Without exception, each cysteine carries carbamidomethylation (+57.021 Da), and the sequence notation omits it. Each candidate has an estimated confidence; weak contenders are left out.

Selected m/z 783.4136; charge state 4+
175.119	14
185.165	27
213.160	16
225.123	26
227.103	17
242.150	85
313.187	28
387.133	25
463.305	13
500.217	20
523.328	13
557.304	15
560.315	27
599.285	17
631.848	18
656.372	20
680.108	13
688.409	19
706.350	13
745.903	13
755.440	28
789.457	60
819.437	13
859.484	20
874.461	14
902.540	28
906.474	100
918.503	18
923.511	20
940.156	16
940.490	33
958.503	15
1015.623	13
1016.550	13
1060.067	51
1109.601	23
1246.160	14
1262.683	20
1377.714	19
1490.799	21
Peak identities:
906.474 y23³⁺
242.150 b2
789.457 y7
1060.067 y18²⁺
940.490 y24³⁺ isotope
902.540 y8
313.187 b3
560.315 y5
185.165 int(LV-CO)
225.123 b2-NH3
387.133 int(PEC)
1109.601 y19²⁺
1490.799 y13
923.511 y16²⁺
500.217 int(PECL)
1262.683 y11
859.484 y15²⁺
688.409 y6
1377.714 y12
631.848 y11²⁺
599.285 int(PECLV)
227.103 int(PE)
213.160 int(LV)
940.156 y24³⁺
175.119 y1
1246.160 y21²⁺
745.903 y13²⁺
1015.623 y9
1016.550 y17²⁺
Top candidate: LQATPECLVSWQKVIDSCLITKSNAIR
Confidence in the match: high
Modified residues: only the fixed ones
Chemical formula: C136H228N38O42S2
Calculated monoisotopic mass: 3129.6315 Da
Error: -2.0 ppm
Explained intensity: 82%
Bond coverage: 18 of 26
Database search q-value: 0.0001
From protein: Tubulin-specific chaperone D (Tbcd, Q9VQ78)
Residues: 685-711
Species: Drosophila melanogaster
Observed mass: 3129.625 Da

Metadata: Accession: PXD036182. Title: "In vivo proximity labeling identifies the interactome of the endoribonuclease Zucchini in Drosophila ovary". The sample comes from Drosophila melanogaster. Sample conditions: material: ovary; genotype: transgenic Zucchini-TurboID; treatment: bait: Zucchini-TurboID; extract: streptavidin-enriched biotinylated peptides. Cleaved with trypsin. Which instrument and fragmentation? Orbitrap Eclipse and HCD.